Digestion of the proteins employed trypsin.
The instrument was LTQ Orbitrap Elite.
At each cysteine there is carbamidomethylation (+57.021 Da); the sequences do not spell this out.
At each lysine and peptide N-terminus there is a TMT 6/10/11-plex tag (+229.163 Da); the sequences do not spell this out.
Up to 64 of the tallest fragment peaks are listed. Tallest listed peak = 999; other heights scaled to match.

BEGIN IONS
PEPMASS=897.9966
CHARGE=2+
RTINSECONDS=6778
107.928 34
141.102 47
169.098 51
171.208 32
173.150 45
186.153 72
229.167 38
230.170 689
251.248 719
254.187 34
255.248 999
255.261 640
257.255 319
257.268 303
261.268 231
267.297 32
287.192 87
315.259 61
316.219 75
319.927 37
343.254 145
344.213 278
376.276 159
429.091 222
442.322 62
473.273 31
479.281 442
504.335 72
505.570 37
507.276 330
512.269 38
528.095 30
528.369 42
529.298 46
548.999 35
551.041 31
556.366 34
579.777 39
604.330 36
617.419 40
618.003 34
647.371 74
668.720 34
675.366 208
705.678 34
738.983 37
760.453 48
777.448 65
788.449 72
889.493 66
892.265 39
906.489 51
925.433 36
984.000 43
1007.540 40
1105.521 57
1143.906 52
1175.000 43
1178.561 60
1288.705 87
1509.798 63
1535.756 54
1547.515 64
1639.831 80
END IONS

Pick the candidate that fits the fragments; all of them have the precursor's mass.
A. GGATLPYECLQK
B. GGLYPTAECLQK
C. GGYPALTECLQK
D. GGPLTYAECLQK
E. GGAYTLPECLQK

C
Ion matches (b and y): 9 for A, 9 for B, 15 for C, 9 for D and 9 for E.

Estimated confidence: 99%
Fragment matches:
* 230.17 = cleaved tag
* 479.28 = a3
* 507.28 = b3
* 344.21 = b2
* 675.37 = b5
* 376.28 = y1
* 287.19 = b1
* 1288.71 = y9
* 316.22 = a2
* 647.37 = a5
* 788.45 = b6
* 504.34 = y2
* 889.49 = b7
* 777.45 = y4
* 1178.56 = b9
* 906.49 = y5
* 760.45 = a6
* 1007.54 = y6
* 617.42 = y3
* 512.27 = int(PALTE)
* 604.33 = b4